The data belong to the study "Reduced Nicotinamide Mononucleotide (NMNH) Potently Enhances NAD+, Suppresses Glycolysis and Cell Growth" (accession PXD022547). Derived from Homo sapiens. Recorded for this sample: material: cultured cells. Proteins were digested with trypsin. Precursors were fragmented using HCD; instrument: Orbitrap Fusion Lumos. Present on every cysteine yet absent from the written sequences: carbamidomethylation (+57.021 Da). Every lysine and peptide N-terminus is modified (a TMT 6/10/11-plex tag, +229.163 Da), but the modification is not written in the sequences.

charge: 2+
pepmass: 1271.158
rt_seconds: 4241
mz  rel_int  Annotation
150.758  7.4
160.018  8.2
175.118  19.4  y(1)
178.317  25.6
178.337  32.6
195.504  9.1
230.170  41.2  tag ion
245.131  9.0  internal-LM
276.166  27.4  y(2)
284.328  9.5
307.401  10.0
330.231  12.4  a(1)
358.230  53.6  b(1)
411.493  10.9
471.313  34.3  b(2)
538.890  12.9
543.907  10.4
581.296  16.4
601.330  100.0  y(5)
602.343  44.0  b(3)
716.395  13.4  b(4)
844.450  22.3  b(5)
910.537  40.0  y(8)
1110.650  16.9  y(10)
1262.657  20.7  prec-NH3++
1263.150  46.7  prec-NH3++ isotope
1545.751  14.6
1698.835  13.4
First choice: QLMNQSQNEELSPLVPVETR [0.99]
Intensity explained: 73% | Source protein: Centrosomal protein of 97 kDa (CEP97, Q8IW35) | Residues: 303-322 | Neutral mass: 2540.301 Da